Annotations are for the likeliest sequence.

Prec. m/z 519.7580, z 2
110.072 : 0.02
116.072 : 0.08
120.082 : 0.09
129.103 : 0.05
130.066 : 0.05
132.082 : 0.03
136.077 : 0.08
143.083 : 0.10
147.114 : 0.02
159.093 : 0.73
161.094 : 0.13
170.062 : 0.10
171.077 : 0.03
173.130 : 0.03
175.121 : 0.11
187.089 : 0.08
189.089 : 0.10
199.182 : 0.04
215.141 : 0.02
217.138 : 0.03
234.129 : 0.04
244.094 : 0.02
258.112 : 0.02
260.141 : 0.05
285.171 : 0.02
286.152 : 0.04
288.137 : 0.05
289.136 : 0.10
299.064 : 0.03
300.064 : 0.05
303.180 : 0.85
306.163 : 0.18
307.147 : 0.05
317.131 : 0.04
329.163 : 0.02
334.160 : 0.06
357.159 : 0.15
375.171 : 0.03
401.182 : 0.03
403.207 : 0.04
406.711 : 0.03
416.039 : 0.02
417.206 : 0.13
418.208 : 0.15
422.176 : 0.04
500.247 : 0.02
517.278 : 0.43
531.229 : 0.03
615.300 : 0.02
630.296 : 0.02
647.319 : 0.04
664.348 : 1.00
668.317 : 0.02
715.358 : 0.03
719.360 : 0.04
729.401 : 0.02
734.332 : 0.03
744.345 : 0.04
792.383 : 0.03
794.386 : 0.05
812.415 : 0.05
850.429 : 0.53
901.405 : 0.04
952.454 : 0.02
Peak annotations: 120.082 F immonium, 159.093 W immonium, 161.094 a2, 171.077 b2-H2O, 175.121 y1, 189.089 b2, 244.094 internal-DQ, 260.141 internal-TW-CO, 285.171 y2-H2O, 286.152 y2-NH3, 288.137 internal-TW, 303.180 y2, 306.163 internal-WF-CO, 334.160 internal-WF, 357.159 b3-H2O, 375.171 b3, 401.182 y3-NH3, 417.206 y6-NH3^2, 418.208 y3, 500.247 y4-NH3, 517.278 y4, 647.319 y5-NH3, 664.348 y5, 850.429 y6
Suggested sequence: STWFVDQR
Certainty: 0.99
Modified residues: none; Calculated mass: 1037.4930 Da; Precursor error: +8.1 ppm; Bond coverage: 6 of 7; Neutral mass: 1037.501 Da; Residues whose order the peaks leave open: S1-T2

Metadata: The peptides come from proteins digested with trypsin. The measurements used Orbitrap Fusion Lumos as the mass spectrometer and HCD for fragmentation.